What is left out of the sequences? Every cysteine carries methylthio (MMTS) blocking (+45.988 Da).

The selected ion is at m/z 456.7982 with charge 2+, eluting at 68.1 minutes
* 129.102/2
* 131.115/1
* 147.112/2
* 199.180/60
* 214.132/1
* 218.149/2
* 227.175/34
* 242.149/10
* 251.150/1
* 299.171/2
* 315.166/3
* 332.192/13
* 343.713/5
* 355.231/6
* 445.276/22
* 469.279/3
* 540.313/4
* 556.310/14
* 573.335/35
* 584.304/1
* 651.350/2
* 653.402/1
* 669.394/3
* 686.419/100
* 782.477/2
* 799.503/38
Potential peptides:
* ILIQLNAK (confidence 99%)
Precursor mass error: +1.6 ppm
Backbone bonds with an ion: 7 of 7
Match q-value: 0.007
Neutral mass: 911.582 Da
Order not fixed by the main ion series: none
Annotation:
| m/z | ion |
|---|---|
| 686.419 | y6 |
| 199.180 | a2 |
| 799.503 | y7 |
| 573.335 | y5 |
| 227.175 | b2 |
| 445.276 | y4 |
| 556.310 | y5-NH3 |
| 332.192 | y3 |
| 242.149 | int. IQ |
| 355.231 | int. LIQ |
| 343.713 | y6++ |
| 669.394 | y6-NH3 |
| 315.166 | y3-NH3 |
| 469.279 | int. IQLN |
| 218.149 | y2 |
| 147.112 | y1 |
| 299.171 | int. LNA |
| 782.477 | y7-NH3 |
| 129.102 | y1-H2O |

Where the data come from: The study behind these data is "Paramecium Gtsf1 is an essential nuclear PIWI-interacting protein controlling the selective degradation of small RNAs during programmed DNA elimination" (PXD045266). This one is from Paramecium triaurelia. Sample details: strain: 51; material: whole cells; time: about 1.5 h before onset of autogamy; extract: anti-FLAG immunoprecipitation. Digested with trypsin. Tandem mass spectra were obtained on LTQ Orbitrap Elite.